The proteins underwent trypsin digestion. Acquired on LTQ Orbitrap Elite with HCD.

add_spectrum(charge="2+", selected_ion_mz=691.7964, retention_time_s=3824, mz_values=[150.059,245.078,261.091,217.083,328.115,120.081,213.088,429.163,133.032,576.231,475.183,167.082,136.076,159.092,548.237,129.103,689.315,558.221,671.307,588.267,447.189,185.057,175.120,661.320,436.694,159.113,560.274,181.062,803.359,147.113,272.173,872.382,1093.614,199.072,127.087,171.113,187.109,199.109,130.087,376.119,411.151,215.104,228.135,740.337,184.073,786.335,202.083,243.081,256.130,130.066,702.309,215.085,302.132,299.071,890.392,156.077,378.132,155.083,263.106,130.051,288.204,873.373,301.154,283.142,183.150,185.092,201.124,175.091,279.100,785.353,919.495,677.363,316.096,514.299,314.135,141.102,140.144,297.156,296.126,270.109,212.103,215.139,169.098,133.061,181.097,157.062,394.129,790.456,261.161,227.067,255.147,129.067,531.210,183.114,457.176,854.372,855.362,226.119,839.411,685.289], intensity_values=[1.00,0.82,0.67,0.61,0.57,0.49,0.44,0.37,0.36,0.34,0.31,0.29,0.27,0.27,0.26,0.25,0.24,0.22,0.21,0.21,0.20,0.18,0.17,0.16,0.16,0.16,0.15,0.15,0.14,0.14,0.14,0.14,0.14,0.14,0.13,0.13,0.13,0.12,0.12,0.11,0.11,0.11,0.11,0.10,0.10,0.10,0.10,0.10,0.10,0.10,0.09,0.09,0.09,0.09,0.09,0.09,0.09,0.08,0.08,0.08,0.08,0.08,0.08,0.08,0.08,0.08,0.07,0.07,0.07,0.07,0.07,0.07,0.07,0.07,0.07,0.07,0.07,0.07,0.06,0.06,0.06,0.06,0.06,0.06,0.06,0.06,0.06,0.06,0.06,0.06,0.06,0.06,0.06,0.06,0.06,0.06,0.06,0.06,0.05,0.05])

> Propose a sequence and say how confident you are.
TPDDFLNSVDEM - secure, 99%

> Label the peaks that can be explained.
ion	m/z
Imm-F	120.08
y1	150.06
a2	171.11
b2-H2O	181.10
b2	199.11
y2-H2O	261.09
y2	279.10
NSV-H2O internal	283.14
b3-H2O	296.13
NSV internal	301.15
b3	314.14
PDD internal	328.12
y3-H2O	376.12
DDF internal	378.13
y3	394.13
b4-H2O	411.15
b4	429.16
y4-H2O	475.18
a5	548.24
b5-H2O	558.22
b5	576.23
PDDFL internal	588.27
a6	661.32
b6-H2O	671.31
b6	689.32
PDDFLN internal	702.31
b7-H2O	785.35
b7-NH3	786.34
b7	803.36
b8-H2O	872.38
b8-NH3	873.37
b8	890.39

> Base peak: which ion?
Ion y1 is the peak at m/z 150.059: the last residue (M), charge 1+.

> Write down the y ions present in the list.
y1, y2 and y3.

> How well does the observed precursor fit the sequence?
By calculation the m/z is 691.7927, which means an error of +5.4 ppm.

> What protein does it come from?
Transcriptional coactivator YAP1 (YAP1, P46937), residues 412 to 423.